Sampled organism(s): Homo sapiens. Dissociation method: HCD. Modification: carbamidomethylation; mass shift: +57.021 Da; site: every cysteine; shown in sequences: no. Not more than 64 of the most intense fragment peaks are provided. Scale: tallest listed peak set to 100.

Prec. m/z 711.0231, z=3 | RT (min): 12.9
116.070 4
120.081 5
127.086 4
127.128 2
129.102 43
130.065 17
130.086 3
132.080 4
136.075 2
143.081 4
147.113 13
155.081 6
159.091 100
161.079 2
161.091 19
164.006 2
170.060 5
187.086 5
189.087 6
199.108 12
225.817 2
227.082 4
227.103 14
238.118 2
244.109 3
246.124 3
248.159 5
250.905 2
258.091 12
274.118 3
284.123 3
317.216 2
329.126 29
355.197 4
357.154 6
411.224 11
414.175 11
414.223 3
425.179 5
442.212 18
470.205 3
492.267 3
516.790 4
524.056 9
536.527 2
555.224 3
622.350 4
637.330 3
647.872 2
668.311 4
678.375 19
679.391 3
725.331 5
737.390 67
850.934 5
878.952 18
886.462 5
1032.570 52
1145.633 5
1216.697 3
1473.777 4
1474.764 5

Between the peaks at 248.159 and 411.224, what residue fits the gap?
A difference of 163.065 is observed; it matches tyrosine (Y), residue mass 163.063.

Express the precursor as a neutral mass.
2130.047 Da, the result of (m/z minus 1.00728) times 3.

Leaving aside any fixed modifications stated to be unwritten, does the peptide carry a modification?
No, none to report.

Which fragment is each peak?
147.113 [y1]; 248.159 [y2]; 411.224 [y3]; 678.375 [y6]; 1032.570 [y9]; 516.790 [y9²⁺]; 1216.697 [y11]; 1473.777 [y13]; 737.390 [y13²⁺]; 878.952 [y16²⁺]; 189.087 [b2]; 129.102 [y1-H2O]; 130.086 [y1-NH3]; 116.070 [y2-NH3²⁺]; 357.154 [b3-H2O]; 414.175 [b4-H2O]; 161.091 [a2]; 127.086 [int(GP-CO)]; 155.081 [int(GP)]; 199.108 [int(PE-CO)]; 227.103 [int(PE)]; 244.109 [int(WG)]; 246.124 [int(SW-CO)]; 258.091 [int(PC)]; 274.118 [int(SW)]; 284.123 [int(GPE)]; 329.126 [int(PCA)]; 355.197 [int(PEK)]; 442.212 [int(PCAL)]; 470.205 [int(WGPE)]; 555.224 [int(PEPCA)]; 668.311 [int(PEPCAL)]; 136.075 [Y immonium]; 159.091 [W immonium]

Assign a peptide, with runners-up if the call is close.
- TSWGPEPCALPEKPAVYTK (99%)